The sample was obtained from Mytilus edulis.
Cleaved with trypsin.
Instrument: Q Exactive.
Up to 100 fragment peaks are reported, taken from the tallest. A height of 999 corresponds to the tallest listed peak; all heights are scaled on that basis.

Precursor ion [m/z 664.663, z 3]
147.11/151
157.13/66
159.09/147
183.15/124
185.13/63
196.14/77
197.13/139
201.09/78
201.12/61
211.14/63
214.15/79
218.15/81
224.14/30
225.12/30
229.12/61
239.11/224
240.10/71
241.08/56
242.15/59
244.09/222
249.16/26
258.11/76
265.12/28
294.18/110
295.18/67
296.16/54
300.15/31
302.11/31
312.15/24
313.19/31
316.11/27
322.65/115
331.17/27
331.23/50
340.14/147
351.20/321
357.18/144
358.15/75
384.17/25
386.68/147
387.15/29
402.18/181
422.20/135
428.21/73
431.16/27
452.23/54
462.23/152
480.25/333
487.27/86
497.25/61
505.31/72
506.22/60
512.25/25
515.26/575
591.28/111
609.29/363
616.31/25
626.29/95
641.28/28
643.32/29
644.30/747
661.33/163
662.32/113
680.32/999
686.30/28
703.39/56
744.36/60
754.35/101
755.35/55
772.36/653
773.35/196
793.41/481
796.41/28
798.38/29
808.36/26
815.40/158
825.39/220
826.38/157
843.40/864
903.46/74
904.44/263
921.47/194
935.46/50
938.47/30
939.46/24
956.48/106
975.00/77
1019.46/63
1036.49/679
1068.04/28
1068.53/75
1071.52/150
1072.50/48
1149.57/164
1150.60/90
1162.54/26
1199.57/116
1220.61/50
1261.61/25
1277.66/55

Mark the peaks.
147.11 y1 +K, 294.18 y2 +F, 351.20 y3 +G, 480.25 y4 +E, 609.29 y5 +E, 680.32 y6 +A, 793.41 y7 +L, 921.47 y8 +Q, 1036.49 y9 +D, 1149.57 y10 +L, 1220.61 y11 +A, 239.11 b2 +HT, 402.18 b3 +Y, 515.26 b4 +L, 644.30 b5 +E, 322.65 b5++, 772.36 b6 +Q, 386.68 b6++, 843.40 b7 +A, 422.20 b7++, 956.48 b8 +L, 1071.52 b9 +D, 1199.57 b10 +Q, 462.23 y4-H2O, 591.28 y5-H2O, 662.32 y6-H2O, 903.46 y8-H2O, 904.44 y8-NH3, 452.23 y8-H2O++, 1019.46 y9-NH3, 384.17 b3-H2O, 497.25 b4-H2O, 626.29 b5-H2O, 754.35 b6-H2O, 825.39 b7-H2O, 826.38 b7-NH3, 938.47 b8-H2O, 939.46 b8-NH3, 487.27 a4, 616.31 a5, 744.36 a6, 815.40 a7, 157.13 internal AL-CO, 185.13 internal AL, 201.09 internal AE, 201.12 internal LD-CO, 214.15 internal QL-CO, 229.12 internal LD, 240.10 internal EQ-H2O, 242.15 internal QL, 244.09 internal DQ, 258.11 internal EQ, 265.12 internal TY, 300.15 internal ALD, 313.19 internal QAL, 316.11 internal EEG, 357.18 internal LDQ, 387.15 internal AEEG, 428.21 internal QALD

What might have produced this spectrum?
#1 HTYLEQALDQLAEEGFK	0.99

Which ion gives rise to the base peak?
m/z 680.32 is due to y6, that is, the last 6 residues (AEEGFK), charge 1+.

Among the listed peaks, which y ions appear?
y1, y2, y3, y4, y5, y6, y7, y8, y9, y10 and y11.

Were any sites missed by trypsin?
Missed cleavages: none.